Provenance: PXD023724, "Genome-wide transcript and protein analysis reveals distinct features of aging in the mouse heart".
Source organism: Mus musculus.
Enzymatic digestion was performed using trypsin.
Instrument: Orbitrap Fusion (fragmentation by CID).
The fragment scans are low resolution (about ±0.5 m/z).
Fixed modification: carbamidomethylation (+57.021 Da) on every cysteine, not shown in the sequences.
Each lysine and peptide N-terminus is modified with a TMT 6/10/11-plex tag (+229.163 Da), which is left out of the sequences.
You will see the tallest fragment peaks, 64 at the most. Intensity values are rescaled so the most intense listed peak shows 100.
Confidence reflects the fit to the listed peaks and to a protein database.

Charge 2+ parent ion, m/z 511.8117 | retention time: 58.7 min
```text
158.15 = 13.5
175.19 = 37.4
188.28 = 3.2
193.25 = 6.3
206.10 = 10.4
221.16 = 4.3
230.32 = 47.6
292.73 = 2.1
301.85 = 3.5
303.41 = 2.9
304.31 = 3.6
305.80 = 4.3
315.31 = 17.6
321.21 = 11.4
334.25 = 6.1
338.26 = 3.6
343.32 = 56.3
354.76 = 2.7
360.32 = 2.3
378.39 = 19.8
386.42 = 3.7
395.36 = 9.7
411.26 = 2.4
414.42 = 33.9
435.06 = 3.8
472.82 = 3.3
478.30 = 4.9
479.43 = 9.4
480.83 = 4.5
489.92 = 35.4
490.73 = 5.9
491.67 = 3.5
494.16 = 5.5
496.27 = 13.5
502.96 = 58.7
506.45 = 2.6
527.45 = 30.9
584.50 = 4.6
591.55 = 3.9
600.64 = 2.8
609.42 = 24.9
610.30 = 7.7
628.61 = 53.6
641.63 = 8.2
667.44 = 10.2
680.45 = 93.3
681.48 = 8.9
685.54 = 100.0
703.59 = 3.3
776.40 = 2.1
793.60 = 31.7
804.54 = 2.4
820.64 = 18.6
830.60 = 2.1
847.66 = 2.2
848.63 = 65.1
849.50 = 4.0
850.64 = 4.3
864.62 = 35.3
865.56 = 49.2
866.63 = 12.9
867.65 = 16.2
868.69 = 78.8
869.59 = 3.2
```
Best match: LALTGYR
Estimated confidence: 99%
Modifications: only the fixed ones
Precursor mass error: -3.4 ppm
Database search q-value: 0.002
Species: Mus musculus
Specificity: one end was not made by the enzyme
Order taken from the database: none
Matched peaks:
| m/z | ion |
|---|---|
| 175.19 | y1 |
| 338.26 | y2 |
| 395.36 | y3 |
| 496.27 | y4 |
| 609.42 | y5 |
| 680.45 | y6 |
| 343.32 | b1 |
| 414.42 | b2 |
| 527.45 | b3 |
| 628.61 | b4 |
| 685.54 | b5 |
| 848.63 | b6 |
| 158.15 | y1-NH3 |
| 321.21 | y2-NH3 |
| 478.30 | y4-H2O |
| 667.44 | b5-H2O |
| 830.60 | b6-H2O |
| 315.31 | a1 |
| 386.42 | a2 |
| 502.96 | parent-H2O 2+ |
| 610.30 | y5 isotope |
| 681.48 | y6 isotope |
| 849.50 | b6 isotope |